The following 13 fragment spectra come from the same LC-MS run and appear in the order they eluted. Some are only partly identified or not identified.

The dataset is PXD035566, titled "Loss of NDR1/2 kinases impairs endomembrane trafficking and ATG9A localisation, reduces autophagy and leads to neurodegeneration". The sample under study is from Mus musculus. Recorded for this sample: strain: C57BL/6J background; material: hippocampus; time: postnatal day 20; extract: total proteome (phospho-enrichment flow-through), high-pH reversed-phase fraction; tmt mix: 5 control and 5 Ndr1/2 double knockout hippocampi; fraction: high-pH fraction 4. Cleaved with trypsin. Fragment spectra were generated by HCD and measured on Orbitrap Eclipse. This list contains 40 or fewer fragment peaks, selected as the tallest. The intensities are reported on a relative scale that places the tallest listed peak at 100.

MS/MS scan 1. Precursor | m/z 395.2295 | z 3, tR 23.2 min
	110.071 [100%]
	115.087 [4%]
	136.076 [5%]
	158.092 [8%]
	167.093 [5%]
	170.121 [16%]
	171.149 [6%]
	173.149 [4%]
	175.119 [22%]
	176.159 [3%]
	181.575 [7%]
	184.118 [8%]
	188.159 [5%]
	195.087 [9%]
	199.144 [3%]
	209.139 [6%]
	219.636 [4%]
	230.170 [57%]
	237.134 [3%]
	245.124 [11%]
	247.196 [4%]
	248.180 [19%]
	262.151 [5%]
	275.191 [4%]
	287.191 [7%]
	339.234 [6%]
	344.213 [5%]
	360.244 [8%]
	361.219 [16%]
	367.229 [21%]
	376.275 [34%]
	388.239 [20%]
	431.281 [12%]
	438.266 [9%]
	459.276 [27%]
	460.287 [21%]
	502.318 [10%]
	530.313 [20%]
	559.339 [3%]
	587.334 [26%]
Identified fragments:
y1	175.119
y2	262.151
y3	361.219
y4	460.287
b1	287.191
b2	388.239
b3	459.276
b4	530.313
b5	587.334
y1-NH3	158.092
y2-NH3	245.124
a2	360.244
a3	431.281
a4	502.318
a5	559.339
internal-GH-CO	167.093
internal-VV-CO	171.149
internal-GH	195.087
internal-VV	199.144
internal-HV-CO	209.139
internal-HV	237.134
imm. H	110.071
intact tag	230.170
Putative peptide: [+229.1629]-GTAAGHVVSR (0.99)
Elemental formula: C47[13C]4H87N16[15N]O15
Calculated monoisotopic mass: 1182.6672 Da
Protein match: Protocadherin gamma-C3 (Pcdhgc3, Q91XX1)
Position in protein: 583-592

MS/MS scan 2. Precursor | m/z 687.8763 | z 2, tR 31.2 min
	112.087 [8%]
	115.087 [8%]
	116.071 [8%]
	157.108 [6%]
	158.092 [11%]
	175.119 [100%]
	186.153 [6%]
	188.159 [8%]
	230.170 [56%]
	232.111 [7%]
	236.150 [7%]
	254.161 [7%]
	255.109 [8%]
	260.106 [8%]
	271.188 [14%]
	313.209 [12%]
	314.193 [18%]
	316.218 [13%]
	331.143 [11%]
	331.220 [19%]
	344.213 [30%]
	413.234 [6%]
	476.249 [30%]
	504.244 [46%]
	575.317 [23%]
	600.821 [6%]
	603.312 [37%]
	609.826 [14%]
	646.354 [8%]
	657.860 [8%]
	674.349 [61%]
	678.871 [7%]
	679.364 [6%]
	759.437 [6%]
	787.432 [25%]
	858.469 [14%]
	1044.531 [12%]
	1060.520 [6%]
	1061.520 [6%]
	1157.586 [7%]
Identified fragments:
y1	175.119
y2	331.220
b1	344.213
b2	504.244
b3	603.312
b4	674.349
b5	787.432
b6	858.469
b8	1044.531
b9++	600.821
y1-H2O	157.108
y1-NH3	158.092
y2-H2O	313.209
y2-NH3	314.193
a1	316.218
a2	476.249
a3	575.317
a4	646.354
a5	759.437
precursor-H2O++	678.871
precursor-NH3++	679.364
internal-C[+57.0215]V-CO	232.111
internal-C[+57.0215]V	260.106
internal-C[+57.0215]VA	331.143
imm. R-NH3	112.087
intact tag	230.170
Putative peptide: [+229.1629]-NC[+57.0215]VAIAADRR (0.99)
Elemental formula: C53[13C]4H100N19[15N]O17S
Calculated monoisotopic mass: 1373.7401 Da
Protein match: Proteasome subunit beta type-3 (Psmb3, Q9R1P1)
Position in protein: 18-27

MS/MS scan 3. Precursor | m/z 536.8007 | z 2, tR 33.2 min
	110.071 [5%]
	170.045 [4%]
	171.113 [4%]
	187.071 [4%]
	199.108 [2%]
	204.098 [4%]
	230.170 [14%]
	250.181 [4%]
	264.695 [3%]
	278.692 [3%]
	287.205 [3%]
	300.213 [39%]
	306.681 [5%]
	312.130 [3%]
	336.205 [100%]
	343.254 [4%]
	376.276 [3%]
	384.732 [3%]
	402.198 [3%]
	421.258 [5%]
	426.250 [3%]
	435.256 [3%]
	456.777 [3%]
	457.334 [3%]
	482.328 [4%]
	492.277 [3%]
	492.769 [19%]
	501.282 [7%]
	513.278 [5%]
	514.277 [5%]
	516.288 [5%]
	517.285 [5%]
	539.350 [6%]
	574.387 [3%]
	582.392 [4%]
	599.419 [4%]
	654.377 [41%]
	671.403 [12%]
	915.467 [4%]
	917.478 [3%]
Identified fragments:
y2	204.098
y4	402.198
b1	343.254
b4	671.403
b4++	336.205
b5++	384.732
b6++	435.256
b7++	492.277
y2-NH3	187.071
b2-NH3	482.328
b3-NH3	539.350
b4-NH3	654.377
b6-H2O++	426.250
internal-PT-CO	171.113
internal-PT	199.108
intact tag	230.170
Putative peptide: [+229.1629]-LRGDPTNA (0.98)
Elemental formula: C42[13C]4H78N13[15N]O15
Calculated monoisotopic mass: 1071.5876 Da
Protein match: Hexokinase-1 (Hk1, P17710)
Position in protein: 967-974

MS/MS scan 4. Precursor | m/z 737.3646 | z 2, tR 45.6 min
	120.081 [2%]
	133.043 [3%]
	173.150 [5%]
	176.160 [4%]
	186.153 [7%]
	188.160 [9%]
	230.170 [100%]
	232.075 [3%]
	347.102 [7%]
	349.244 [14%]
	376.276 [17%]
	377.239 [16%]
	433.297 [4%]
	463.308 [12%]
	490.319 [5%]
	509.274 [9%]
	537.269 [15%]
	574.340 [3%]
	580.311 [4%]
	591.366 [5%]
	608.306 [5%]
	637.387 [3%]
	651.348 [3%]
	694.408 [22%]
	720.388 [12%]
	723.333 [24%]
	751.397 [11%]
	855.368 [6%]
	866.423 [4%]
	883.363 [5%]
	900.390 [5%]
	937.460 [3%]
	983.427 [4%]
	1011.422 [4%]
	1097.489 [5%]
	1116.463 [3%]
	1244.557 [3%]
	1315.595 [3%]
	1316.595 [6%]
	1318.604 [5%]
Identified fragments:
y1	376.276
y2	463.308
y3	591.366
y4	751.397
y5	866.423
y6	937.460
y7	1097.489
b1	377.239
b2	537.269
b3	608.306
b4	723.333
b5	883.363
b6	1011.422
y3-NH3	574.340
a1	349.244
a2	509.274
a3	580.311
a5	855.368
a6	983.427
internal-C[+57.0215]A	232.075
internal-C[+57.0215]AD	347.102
imm. F	120.081
imm. C(cam)	133.043
intact tag	230.170
Putative peptide: [+229.1629]-FC[+57.0215]ADC[+57.0215]QSK[+229.1629] (0.99)
Elemental formula: C56[13C]8H102N14[15N]2O19S2
Calculated monoisotopic mass: 1472.7158 Da
Protein match: Stromal membrane-associated protein 2 (Smap2, Q7TN29)
Position in protein: 27-34

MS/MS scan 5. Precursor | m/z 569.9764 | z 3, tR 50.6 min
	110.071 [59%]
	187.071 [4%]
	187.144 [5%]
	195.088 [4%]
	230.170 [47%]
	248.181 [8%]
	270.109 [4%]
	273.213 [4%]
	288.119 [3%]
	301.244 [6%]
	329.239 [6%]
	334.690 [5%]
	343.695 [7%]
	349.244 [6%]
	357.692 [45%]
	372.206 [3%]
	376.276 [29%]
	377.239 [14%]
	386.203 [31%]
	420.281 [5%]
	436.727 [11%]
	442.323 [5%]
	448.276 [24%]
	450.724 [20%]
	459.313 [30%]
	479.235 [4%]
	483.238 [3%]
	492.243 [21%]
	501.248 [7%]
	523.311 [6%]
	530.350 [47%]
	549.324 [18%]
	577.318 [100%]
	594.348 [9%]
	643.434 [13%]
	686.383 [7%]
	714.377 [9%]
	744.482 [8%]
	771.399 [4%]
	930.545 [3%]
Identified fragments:
y1	376.276
y2	523.311
y3	594.348
b1	377.239
b2	448.276
b3	577.318
b4	714.377
b4++	357.692
b5	771.399
b5++	386.203
b6++	450.724
b7++	501.248
y2-CH4SO	459.313
y3-CH4SO	530.350
y4-CH4SO	643.434
y5-CH4SO	744.482
y7-CH4SO	930.545
b7-H2O++	492.243
a1	349.244
a2	420.281
a3	549.324
a4	686.383
internal-GE	187.071
internal-HG	195.088
internal-GET-H2O	270.109
internal-GET	288.119
imm. H	110.071
intact tag	230.170
Putative peptide: [+229.1629]-FAEHGETLAM[+15.9949]K[+229.1629] (0.99)
Elemental formula: C70[13C]8H124N16[15N]2O22S
Calculated monoisotopic mass: 1706.9067 Da

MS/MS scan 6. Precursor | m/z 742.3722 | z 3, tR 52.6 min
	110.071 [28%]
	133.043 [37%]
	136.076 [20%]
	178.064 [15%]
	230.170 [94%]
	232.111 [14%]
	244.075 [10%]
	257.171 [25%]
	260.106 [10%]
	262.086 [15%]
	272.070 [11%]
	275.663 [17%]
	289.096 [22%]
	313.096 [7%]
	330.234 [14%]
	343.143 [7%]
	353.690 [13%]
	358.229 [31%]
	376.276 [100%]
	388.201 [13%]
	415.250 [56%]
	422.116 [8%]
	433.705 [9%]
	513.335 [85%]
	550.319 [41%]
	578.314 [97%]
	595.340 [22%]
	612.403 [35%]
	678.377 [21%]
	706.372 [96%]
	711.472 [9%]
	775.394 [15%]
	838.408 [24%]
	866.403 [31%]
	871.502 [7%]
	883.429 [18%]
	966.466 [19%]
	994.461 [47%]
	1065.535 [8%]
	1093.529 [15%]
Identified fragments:
y1	376.276
y2	513.335
y2++	257.171
y3	612.403
y4	711.472
y5	871.502
b1	358.229
b2	415.250
b3	578.314
b4	706.372
b5	866.403
b6	994.461
b7	1093.529
a1	330.234
a3	550.319
a4	678.377
a5	838.408
a6	966.466
a7	1065.535
internal-VC[+57.0215]-CO	232.111
internal-C[+57.0215]T-H2O	244.075
internal-VC[+57.0215]	260.106
internal-C[+57.0215]T	262.086
internal-QC[+57.0215]	289.096
internal-C[+57.0215]TC[+57.0215]	422.116
imm. H	110.071
imm. C(cam)	133.043
imm. Y	136.076
intact tag	230.170
Putative peptide: [+229.1629]-QGYQC[+57.0215]QVC[+57.0215]TC[+57.0215]VVHK[+229.1629] (0.99)
Elemental formula: C88[13C]8H155N25[15N]2O27S3
Calculated monoisotopic mass: 2224.0957 Da

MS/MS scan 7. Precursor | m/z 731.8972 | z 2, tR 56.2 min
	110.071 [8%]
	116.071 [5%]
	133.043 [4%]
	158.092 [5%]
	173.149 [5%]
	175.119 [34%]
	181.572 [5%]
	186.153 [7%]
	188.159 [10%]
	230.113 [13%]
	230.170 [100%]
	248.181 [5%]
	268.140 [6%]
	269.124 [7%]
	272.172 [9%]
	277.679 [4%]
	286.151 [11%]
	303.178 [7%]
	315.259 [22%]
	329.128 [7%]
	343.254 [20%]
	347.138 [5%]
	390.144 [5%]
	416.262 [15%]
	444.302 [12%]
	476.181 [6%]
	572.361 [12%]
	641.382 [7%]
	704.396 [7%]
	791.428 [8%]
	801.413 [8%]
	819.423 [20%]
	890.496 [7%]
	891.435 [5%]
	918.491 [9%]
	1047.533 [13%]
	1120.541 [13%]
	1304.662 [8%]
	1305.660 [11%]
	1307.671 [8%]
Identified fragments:
y1	175.119
y2	303.178
y3	416.262
y7	891.435
y9	1120.541
b1	343.254
b2	444.302
b3	572.361
b5	819.423
b6	918.491
b7	1047.533
y1-NH3	158.092
y2-NH3	286.151
b5-H2O	801.413
a1	315.259
a5	791.428
a6	890.496
internal-TQ	230.113
internal-C[+57.0215]SV-H2O	329.128
internal-C[+57.0215]SV	347.138
internal-TQC[+57.0215]	390.144
internal-C[+57.0215]SVE	476.181
imm. C(cam)	133.043
intact tag	230.170
Putative peptide: [+229.1629]-ITQC[+57.0215]SVEIQR (0.99)
Elemental formula: C58[13C]4H108N17[15N]O20S
Calculated monoisotopic mass: 1461.7813 Da
Protein match: Syntaxin-7 (Stx7, O70439)
Position in protein: 25-34

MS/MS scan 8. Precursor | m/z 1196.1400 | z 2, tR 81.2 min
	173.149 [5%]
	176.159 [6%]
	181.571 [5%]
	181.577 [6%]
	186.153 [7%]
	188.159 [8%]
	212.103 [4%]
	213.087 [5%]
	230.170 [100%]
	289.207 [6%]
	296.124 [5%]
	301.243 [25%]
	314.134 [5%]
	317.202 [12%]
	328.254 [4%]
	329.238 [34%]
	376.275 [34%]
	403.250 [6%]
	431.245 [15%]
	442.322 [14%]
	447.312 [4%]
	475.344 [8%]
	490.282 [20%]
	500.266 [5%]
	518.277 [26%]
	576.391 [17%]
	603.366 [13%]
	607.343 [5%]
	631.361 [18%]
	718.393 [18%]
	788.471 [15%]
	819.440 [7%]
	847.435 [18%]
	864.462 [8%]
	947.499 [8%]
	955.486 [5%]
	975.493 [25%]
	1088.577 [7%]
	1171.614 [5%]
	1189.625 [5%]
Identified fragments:
y1	376.275
y2	475.344
y3	576.391
y5	788.471
b1	317.202
b2	431.245
b3	518.277
b4	631.361
b5	718.393
b6	847.435
b7	975.493
b8	1088.577
b9	1189.625
b3-H2O	500.266
b9-H2O	1171.614
a1	289.207
a2	403.250
a3	490.282
a4	603.366
a6	819.440
a7	947.499
internal-NP	212.103
internal-PD	213.087
internal-PDT-H2O	296.124
internal-PDT	314.134
intact tag	230.170
Putative peptide: [+229.1629]-SNSLSEQLTVNSNPDTVK[+229.1629] (0.99)
Elemental formula: C95[13C]8H173N25[15N]2O37
Calculated monoisotopic mass: 2390.2695 Da
Protein match: FK506-binding protein 15 (Fkbp15, Q6P9Q6)
Position in protein: 342-359

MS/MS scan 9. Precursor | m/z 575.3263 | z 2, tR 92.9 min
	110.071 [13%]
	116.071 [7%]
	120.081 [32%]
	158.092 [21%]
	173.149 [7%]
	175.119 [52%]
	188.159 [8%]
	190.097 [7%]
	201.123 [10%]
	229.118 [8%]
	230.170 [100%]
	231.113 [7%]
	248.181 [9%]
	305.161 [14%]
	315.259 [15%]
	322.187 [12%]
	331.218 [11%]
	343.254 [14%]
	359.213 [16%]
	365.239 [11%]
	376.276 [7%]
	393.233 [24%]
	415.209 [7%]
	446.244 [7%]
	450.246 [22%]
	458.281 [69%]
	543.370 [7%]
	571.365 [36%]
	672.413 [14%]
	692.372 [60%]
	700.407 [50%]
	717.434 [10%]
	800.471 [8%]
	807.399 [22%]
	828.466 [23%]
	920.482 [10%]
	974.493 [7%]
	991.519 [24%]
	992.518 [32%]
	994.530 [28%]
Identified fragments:
y1	175.119
y2	322.187
y3	450.246
y5	692.372
y6	807.399
b1	343.254
b2	458.281
b3	571.365
b4	700.407
b5	828.466
y1-NH3	158.092
y2-NH3	305.161
a1	315.259
a3	543.370
a4	672.413
a5	800.471
internal-DL-CO	201.123
internal-DL	229.118
imm. F	120.081
intact tag	230.170
Putative peptide: [+229.1629]-IDLEQFR (0.85); or [+229.1629]-IDIEQFR (0.15)
Leucine and isoleucine cannot be told apart here.
Elemental formula: C49[13C]4H85N12[15N]O15
Calculated monoisotopic mass: 1148.6393 Da

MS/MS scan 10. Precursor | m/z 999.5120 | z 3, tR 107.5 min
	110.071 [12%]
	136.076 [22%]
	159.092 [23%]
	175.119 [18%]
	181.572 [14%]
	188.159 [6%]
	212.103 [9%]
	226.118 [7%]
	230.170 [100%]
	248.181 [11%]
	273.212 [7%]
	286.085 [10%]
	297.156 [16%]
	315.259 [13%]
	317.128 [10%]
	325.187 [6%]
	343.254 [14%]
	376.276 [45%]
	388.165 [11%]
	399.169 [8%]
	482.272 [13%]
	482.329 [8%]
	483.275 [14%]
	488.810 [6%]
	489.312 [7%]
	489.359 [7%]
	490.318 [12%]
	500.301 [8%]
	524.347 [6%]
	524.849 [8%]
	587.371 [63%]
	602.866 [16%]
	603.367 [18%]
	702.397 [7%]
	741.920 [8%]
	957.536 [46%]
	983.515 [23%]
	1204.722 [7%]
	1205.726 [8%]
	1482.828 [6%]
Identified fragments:
y1	376.276
y2	490.318
y3	587.371
y4	702.397
b1	343.254
b2-NH3	482.329
b9-CH4SO	1204.722
a1	315.259
imm. Y	136.076
imm. W	159.092
intact tag	230.170
b9-CH4SO 13C	1205.726
Putative peptide: [+229.1629]-LRPISM[+15.9949]PVEYNWVGDYEDPNK[+229.1629] (0.90)
Elemental formula: C130[13C]8H208N30[15N]2O40S
Calculated monoisotopic mass: 2995.5155 Da
Protein match: Connector enhancer of kinase suppressor of ras 2 (Cnksr2, Q80YA9)
Position in protein: 437-457

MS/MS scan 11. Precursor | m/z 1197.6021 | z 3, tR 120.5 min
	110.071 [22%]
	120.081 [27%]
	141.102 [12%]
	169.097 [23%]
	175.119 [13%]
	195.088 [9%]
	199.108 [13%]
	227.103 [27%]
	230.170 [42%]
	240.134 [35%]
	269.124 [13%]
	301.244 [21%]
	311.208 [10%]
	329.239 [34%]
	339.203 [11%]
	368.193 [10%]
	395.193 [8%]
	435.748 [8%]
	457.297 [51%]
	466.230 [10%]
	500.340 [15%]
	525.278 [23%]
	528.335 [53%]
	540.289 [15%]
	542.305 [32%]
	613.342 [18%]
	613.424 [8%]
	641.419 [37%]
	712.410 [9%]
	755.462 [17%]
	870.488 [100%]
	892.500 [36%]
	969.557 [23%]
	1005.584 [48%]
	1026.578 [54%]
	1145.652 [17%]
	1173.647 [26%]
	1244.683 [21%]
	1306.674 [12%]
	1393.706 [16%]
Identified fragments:
y1	175.119
y5	542.305
y6	613.342
y7	712.410
b1	329.239
b2	457.297
b3	528.335
b4	641.419
b5	755.462
b6	870.488
b7	969.557
b8	1026.578
b9	1173.647
b10	1244.683
y5-NH3	525.278
y9-CH4SO	892.500
y10-CH4SO	1005.584
y13-CH4SO	1306.674
y14-CH4SO	1393.706
a1	301.244
a3	500.340
a4	613.424
a9	1145.652
internal-AP-CO	141.102
internal-AP	169.097
internal-GH	195.088
internal-PE-CO	199.108
internal-PE	227.103
internal-PAA	240.134
internal-PGN	269.124
internal-PAAV	339.203
internal-PGNV	368.193
internal-APEP	395.193
internal-PEPAA	466.230
imm. H	110.071
imm. F	120.081
intact tag	230.170
Putative peptide: [+229.1629]-VQALNDVGFAPEPAAVMGHSGEDLPM[+15.9949]VAPGNVR (0.50); or [+229.1629]-VQALNDVGFAPEPAAVM[+15.9949]GHSGEDLPMVAPGNVR (0.35)
Too few site-determining ions to place the modification firmly.
Protein match: Neuronal cell adhesion molecule (Nrcam, Q810U4)
Position in protein: 815-847

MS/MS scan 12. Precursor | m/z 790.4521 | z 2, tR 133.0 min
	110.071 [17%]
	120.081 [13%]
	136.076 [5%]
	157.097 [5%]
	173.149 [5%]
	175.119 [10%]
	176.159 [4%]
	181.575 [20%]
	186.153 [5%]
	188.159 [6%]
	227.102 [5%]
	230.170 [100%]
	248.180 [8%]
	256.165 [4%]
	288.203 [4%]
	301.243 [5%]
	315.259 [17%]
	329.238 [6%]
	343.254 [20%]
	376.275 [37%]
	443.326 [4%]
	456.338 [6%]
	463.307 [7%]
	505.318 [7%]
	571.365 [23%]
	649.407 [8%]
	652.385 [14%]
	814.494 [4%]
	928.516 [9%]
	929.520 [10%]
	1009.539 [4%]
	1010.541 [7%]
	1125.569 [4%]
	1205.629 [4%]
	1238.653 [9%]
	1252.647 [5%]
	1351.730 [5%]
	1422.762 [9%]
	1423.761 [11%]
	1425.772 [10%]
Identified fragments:
y1	376.275
y2	505.318
y3	652.385
y6	1009.539
b1	343.254
b2	456.338
b3	571.365
b6	928.516
a1	315.259
imm. F	120.081
intact tag	230.170
b6 13C	929.520
Putative peptide: [+229.1629]-ILDLEDFEK[+229.1629] (0.99)
Elemental formula: C67[13C]8H120N12[15N]2O22
Calculated monoisotopic mass: 1578.8911 Da
Protein match: Disheveled-associated activator of morphogenesis 2 (Daam2, Q80U19)
Position in protein: 634-642

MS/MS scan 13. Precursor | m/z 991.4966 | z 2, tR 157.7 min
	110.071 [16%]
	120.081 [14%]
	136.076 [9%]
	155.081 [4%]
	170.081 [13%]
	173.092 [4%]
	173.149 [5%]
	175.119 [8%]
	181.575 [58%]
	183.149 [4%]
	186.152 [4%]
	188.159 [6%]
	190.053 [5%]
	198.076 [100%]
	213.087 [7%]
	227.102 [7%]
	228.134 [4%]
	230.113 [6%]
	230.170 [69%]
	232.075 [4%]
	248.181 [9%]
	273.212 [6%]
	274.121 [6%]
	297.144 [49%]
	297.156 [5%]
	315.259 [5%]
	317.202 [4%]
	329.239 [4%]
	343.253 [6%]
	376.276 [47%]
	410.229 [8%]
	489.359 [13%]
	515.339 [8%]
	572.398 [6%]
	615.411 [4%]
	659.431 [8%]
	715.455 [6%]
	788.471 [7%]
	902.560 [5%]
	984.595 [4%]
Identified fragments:
y1	376.276
y2	489.359
y4	715.455
b1	190.053
imm. F	120.081
intact tag	230.170
Putative peptide: [+42.0106]-M[+15.9949]EANGFGLQNFPELK[+229.1629] (0.90)
Elemental formula: C86[13C]4H137N20[15N]O27S
Calculated monoisotopic mass: 1980.9818 Da
Protein match: Uroporphyrinogen decarboxylase (Urod, P70697)
Position in protein: 1-15